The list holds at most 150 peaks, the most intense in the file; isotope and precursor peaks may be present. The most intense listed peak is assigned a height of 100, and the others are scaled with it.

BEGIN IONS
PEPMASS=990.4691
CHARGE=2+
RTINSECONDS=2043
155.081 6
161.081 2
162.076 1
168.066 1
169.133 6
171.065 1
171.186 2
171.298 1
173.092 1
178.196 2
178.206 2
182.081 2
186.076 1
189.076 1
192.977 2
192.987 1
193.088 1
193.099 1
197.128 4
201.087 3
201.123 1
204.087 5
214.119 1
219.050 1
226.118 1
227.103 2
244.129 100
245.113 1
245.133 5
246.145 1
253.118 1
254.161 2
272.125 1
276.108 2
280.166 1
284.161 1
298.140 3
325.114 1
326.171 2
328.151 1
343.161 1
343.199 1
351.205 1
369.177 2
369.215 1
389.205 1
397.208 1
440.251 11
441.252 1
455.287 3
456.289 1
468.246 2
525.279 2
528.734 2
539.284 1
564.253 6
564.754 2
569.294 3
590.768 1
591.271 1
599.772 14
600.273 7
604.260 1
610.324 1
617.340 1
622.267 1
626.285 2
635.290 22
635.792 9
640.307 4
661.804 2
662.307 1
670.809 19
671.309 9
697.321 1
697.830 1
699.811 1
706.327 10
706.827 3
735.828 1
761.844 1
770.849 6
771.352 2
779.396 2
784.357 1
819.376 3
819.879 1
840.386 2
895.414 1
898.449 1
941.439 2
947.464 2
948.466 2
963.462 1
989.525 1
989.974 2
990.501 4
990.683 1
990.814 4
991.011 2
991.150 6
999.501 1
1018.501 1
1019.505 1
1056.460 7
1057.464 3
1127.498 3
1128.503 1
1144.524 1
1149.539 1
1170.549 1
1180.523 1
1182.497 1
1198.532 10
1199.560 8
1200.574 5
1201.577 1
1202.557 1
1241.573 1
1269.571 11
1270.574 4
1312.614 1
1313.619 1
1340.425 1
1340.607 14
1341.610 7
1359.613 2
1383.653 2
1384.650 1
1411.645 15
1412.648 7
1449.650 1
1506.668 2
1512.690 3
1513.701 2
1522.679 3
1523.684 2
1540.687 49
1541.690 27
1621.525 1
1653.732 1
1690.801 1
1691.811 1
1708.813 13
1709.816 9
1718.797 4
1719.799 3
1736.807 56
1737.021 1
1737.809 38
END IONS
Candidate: RPVGDDAETDAAAAAEPVPGA
Assignment confidence: very strong, 99%
Modifications: none | Theoretical neutral mass: 1978.9232 Da | Explained intensity: 84% | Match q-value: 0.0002 | Source protein: Small ribosomal subunit protein eS1 (LOC112294934, A9RMS0) | Residues the ladder does not order: R1-P2, V3-D5, A7-E8, P19-A21
Fragment matches: 244.129 y3, 1736.807 b18, 1540.687 b16, 1737.809 b18 M+1, 1541.690 b16 M+1, 635.290 b13++, 670.809 b14++, 1411.645 b15, 1340.607 b14, 599.772 b12++, 1708.813 a18, 440.251 y5, 1269.571 b13, 706.327 b15++, 1198.532 b12, 635.792 b13++ M+1, 671.309 b14++ M+1, 1709.816 a18 M+1, 1412.648 b15 M+1, 1056.460 b10, 600.273 b12++ M+1, 1341.610 b14 M+1, 564.253 b11++, 155.081 internal-PG, 169.133 internal-PV-CO, 770.849 b16++, 245.133 y3 M+1, 1270.574 b13 M+1, 197.128 internal-PV, 640.307 b6, 1718.797 b18-H2O, 1512.690 a16, 298.140 internal-AEP, 706.827 b15++ M+1, 1127.498 b11, 1522.679 b16-H2O, 819.376 b17++, 1719.799 b18-H2O M+1, 201.087 internal-AE, 1057.464 b10 M+1, 569.294 y6, 771.352 b16++ M+1, 254.161 b2, 840.386 b8, 626.285 b13-H2O++, 525.279 b5, 941.439 b9, 1383.653 a15, 227.103 internal-EP, 1523.684 b16-H2O M+1, 528.734 b10++, 369.177 internal-PVGD, 326.171 internal-EPV, 661.804 b14-H2O++, 564.754 b11++ M+1, 1513.701 a16 M+1, 173.092 internal-AE-CO, 343.161 internal-AAAE, 697.321 b15-H2O++, 1241.573 a13, 441.252 y5 M+1, 819.879 b17++ M+1, 272.125 internal-VGD, 1128.503 b11 M+1, 226.118 y3-H2O, 397.208 internal-AEPV, 343.199 y4, 662.307 b14-H2O++ M+1, 1312.614 a14, 351.205 internal-PVPG, 590.768 b12-H2O++, 761.844 b16-H2O++, 1384.650 a15 M+1, 1313.619 a14 M+1, 1180.523 b12-H2O, 214.119 internal-AAA, 591.271 b12-H2O++ M+1

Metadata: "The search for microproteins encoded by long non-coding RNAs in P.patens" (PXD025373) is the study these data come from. The specimen is from Physcomitrium patens. Sample conditions: material: gametophore; extract: endogenous peptides. Keep in mind that nobody digested this sample with a protease before measuring it. How were the spectra acquired? On Q Exactive HF, using HCD.